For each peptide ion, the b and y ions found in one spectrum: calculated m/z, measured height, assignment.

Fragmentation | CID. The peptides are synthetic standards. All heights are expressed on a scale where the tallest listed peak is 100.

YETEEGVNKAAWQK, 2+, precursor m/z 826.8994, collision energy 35
275.17 : 5 "y2", 293.11 : 8 "b2", 394.16 : 4 "b3", 461.25 : 19 "y3", 501.28 : 4 "y9^2", 523.20 : 4 "b4"
532.29 : 19 "y4", 565.80 : 9 "y10^2", 603.32 : 21 "y5", 630.32 : 9 "y11^2", 652.25 : 5 "b5", 680.85 : 100 "y12^2"
689.82 : 5 "b12^2", 709.27 : 3 "b6", 731.42 : 14 "y6", 745.37 : 15 "y13^2", 753.85 : 11 "b13^2", 808.34 : 18 "b7"
845.46 : 35 "y7", 922.38 : 3 "b8", 944.53 : 11 "y8", 1001.55 : 61 "y9", 1050.47 : 5 "b9", 1121.51 : 19 "b10"
1130.60 : 30 "y10", 1192.55 : 34 "b11", 1259.64 : 9 "y11", 1360.69 : 14 "y12", 1378.63 : 21 "b12", 1489.73 : 2 "y13"
1506.69 : 10 "b13"

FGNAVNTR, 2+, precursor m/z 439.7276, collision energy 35
175.12 : 4 "y1", 205.10 : 15 "b2", 276.17 : 8 "y2", 319.14 : 19 "b3", 337.68 : 10 "y6^2", 366.19 : 2 "y7^2"
390.21 : 92 "y3", 489.28 : 100 "y4", 560.32 : 35 "y5", 603.29 : 3 "b6", 674.36 : 34 "y6", 704.34 : 2 "b7"
731.38 : 18 "y7"

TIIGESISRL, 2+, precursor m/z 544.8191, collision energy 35
215.14 : 38 "b2", 288.20 : 11 "y2", 328.22 : 13 "b3", 375.24 : 22 "y3", 385.24 : 4 "b4", 437.75 : 62 "y8^2"
479.27 : 100 "b9^2", 488.32 : 14 "y4", 494.30 : 1 "y9^2", 514.29 : 10 "b5", 575.35 : 28 "y5", 601.32 : 5 "b6"
704.39 : 12 "y6", 714.40 : 5 "b7", 761.42 : 60 "y7", 801.44 : 4 "b8", 874.50 : 99 "y8", 957.54 : 8 "b9"

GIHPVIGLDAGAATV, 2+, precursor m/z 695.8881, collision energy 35
219.13 : 5 "y2", 290.17 : 4 "y3", 308.17 : 3 "b3", 418.23 : 1 "y5", 487.28 : 1 "b10^2", 489.27 : 3 "y6"
504.29 : 4 "b5", 515.79 : 2 "b11^2", 551.31 : 15 "b12^2", 586.82 : 23 "b13^2", 604.29 : 3 "y7", 617.38 : 9 "b6"
637.35 : 100 "b14^2", 667.38 : 3 "y14^2", 674.40 : 2 "b7", 774.40 : 4 "y9", 787.48 : 8 "b8", 887.48 : 3 "y10"
902.51 : 8 "b9", 973.55 : 7 "b10", 1030.57 : 3 "b11", 1083.60 : 2 "y12", 1101.61 : 17 "b12", 1172.64 : 26 "b13"

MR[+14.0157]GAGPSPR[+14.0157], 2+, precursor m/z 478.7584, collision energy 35
189.13 : 12 "y1", 244.13 : 2 "b5^2", 286.19 : 8 "y2", 302.16 : 9 "b2", 328.18 : 2 "y7^2", 359.19 : 3 "b3"
373.22 : 2 "y3", 384.69 : 2 "b8^2", 413.24 : 4 "y8^2", 430.22 : 3 "b4", 470.27 : 100 "y4", 487.24 : 5 "b5"
527.29 : 11 "y5", 584.30 : 2 "b6", 598.33 : 9 "y6", 655.35 : 54 "y7", 671.33 : 26 "b7", 768.38 : 11 "b8"

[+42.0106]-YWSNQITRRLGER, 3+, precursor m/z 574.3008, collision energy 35
175.12 : 10 "y1", 315.69 : 2 "y5^2", 361.18 : 3 "y3", 392.16 : 3 "b2", 393.74 : 2 "y6^2", 444.26 : 3 "y7^2"
474.27 : 6 "y4", 479.19 : 2 "b3", 500.80 : 11 "y8^2", 546.27 : 17 "b8^2", 564.83 : 17 "y9^2", 593.24 : 2 "b4"
621.85 : 4 "y10^2", 624.32 : 10 "b9^2", 630.37 : 4 "y5", 665.37 : 8 "y11^2", 680.86 : 5 "b10^2", 709.37 : 8 "b11^2"
721.29 : 1 "b5", 758.41 : 11 "y12^2", 773.89 : 100 "b12^2", 834.38 : 1 "b6", 1000.60 : 1 "y8"

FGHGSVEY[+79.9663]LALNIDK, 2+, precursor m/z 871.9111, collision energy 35
262.14 : 3 "y2", 342.16 : 7 "b3", 357.66 : 2 "b7^2", 375.22 : 6 "y3", 399.18 : 4 "b4", 486.21 : 4 "b5"
489.27 : 13 "y4", 515.25 : 2 "y8^2", 535.72 : 2 "b9^2", 571.24 : 5 "b10^2", 579.78 : 1 "y9^2", 585.28 : 11 "b6"
602.35 : 12 "y5", 627.78 : 4 "b11^2", 629.31 : 2 "y10^2", 672.83 : 2 "y11^2", 673.39 : 13 "y6", 684.80 : 3 "b12^2"
701.34 : 2 "y12^2", 714.32 : 9 "b7", 741.34 : 9 "b13^2", 769.87 : 100 "y13^2", 786.47 : 9 "y7", 798.86 : 13 "b14^2"
957.35 : 7 "b8", 1029.50 : 10 "y8", 1070.43 : 13 "b9", 1141.47 : 26 "b10", 1158.54 : 15 "y9", 1254.56 : 19 "b11"
1257.61 : 12 "y10", 1344.64 : 10 "y11", 1368.60 : 7 "b12", 1401.67 : 20 "y12", 1481.68 : 7 "b13", 1596.71 : 5 "b14"

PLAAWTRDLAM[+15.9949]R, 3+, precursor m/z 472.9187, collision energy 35
211.14 : 5 "b2", 282.18 : 2 "b3", 439.73 : 1 "y7^2", 532.77 : 4 "y8^2", 568.29 : 12 "y9^2", 603.81 : 100 "y10^2"
660.35 : 14 "y11^2"

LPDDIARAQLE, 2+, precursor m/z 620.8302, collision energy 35
211.14 : 11 "b2", 261.14 : 19 "y2", 326.17 : 6 "b3", 344.19 : 2 "y6^2", 389.20 : 2 "y3", 391.21 : 1 "b7^2"
400.73 : 3 "y7^2", 426.73 : 4 "b8^2", 441.20 : 21 "b4", 458.25 : 1 "y8^2", 460.24 : 5 "y4", 490.76 : 77 "b9^2"
515.76 : 3 "y9^2", 547.30 : 39 "b10^2", 554.28 : 29 "b5", 564.29 : 100 "y10^2", 616.34 : 6 "y5", 687.38 : 53 "y6"
781.42 : 16 "b7", 800.46 : 19 "y7", 852.46 : 12 "b8", 915.49 : 14 "y8", 980.52 : 48 "b9", 1030.52 : 25 "y9"
1093.60 : 9 "b10", 1127.57 : 7 "y10"

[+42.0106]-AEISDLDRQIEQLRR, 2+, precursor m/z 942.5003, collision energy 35
356.18 : 1 "b3", 471.73 : 1 "b8^2", 471.78 : 11 "y7^2", 549.83 : 65 "y8^2", 572.36 : 9 "y4", 607.34 : 1 "y9^2"
656.82 : 1 "b11^2", 663.88 : 29 "y10^2", 671.32 : 1 "b6", 701.41 : 1 "y5", 721.40 : 3 "y11^2", 764.91 : 1 "y12^2"
777.39 : 1 "b13^2", 786.35 : 3 "b7", 814.49 : 2 "y6", 821.46 : 12 "y13^2", 855.44 : 100 "b14^2", 885.98 : 4 "y14^2"
1070.51 : 3 "b9", 1183.60 : 4 "b10", 1312.64 : 16 "b11", 1440.70 : 2 "b12", 1553.78 : 3 "b13", 1709.88 : 29 "b14"

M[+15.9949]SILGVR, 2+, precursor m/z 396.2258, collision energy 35
175.12 : 11 "y1", 222.65 : 2 "y4^2", 235.07 : 40 "b2", 274.19 : 8 "y2", 279.19 : 3 "y5^2", 322.71 : 4 "y6^2"
331.21 : 75 "y3", 348.16 : 66 "b3", 444.29 : 100 "y4", 461.24 : 18 "b4", 518.26 : 2 "b5", 557.38 : 42 "y5"
617.33 : 5 "b6", 644.41 : 13 "y6"

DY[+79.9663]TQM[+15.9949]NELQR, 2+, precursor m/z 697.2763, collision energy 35
303.18 : 37 "y2", 330.18 : 2 "y5^2", 359.06 : 62 "b2", 403.69 : 2 "y6^2", 416.26 : 67 "y3", 460.11 : 29 "b3"
467.72 : 2 "y7^2", 518.25 : 40 "y8^2", 545.30 : 46 "y4", 588.17 : 26 "b4", 639.76 : 23 "y9^2", 659.35 : 100 "y5"
735.21 : 47 "b5", 806.38 : 70 "y6", 849.25 : 20 "b6", 934.44 : 42 "y7", 978.29 : 37 "b7", 1035.49 : 91 "y8"
1091.38 : 32 "b8", 1219.43 : 48 "b9"